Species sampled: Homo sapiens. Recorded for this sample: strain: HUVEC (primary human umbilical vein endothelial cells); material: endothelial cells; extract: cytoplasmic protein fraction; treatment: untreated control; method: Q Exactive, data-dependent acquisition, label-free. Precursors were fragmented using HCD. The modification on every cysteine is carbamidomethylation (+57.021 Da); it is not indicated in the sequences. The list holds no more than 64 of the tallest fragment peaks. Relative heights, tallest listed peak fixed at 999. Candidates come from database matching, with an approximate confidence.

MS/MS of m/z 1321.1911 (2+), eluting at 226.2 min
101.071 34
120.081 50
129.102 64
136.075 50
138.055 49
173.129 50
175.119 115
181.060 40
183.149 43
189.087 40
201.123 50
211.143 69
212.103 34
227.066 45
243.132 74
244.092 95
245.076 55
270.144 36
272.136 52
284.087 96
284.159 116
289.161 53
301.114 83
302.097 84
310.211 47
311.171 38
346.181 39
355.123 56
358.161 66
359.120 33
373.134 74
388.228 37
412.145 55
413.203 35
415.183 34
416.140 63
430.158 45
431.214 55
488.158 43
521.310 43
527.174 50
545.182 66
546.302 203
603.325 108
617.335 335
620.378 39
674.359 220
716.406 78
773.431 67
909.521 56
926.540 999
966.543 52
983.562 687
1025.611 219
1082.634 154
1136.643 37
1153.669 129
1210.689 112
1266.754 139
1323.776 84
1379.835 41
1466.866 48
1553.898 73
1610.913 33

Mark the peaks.
y3 +NRG = 346.181 | y5 +TV = 546.302 | y6 +G = 603.325 | y7 +A = 674.359 | y8 +V = 773.431 | y10 +PL = 983.562 | y11 +V = 1082.634 | y12 +Q = 1210.689 | y13 +L = 1323.776 | y16 +SSL = 1610.913 | b2 +TS = 189.087 | b4 +IE = 431.214 | y10-NH3 = 966.543 | b3-H2O = 284.159 | b4-H2O = 413.203 | VPL internal = 310.211 | EDQ-H2O internal = 355.123 | IED internal = 358.161 | DQD internal = 359.120 | EDQ internal = 373.134 | immonium Q = 101.071

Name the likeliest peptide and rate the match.
TSIEDQDELSSLLQVPLVAGTVNRG, secure, 99%

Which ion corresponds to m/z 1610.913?
For m/z 1610.913, the assignment is y16: the last 16 residues (SSLLQVPLVAGTVNRG), charge 1+.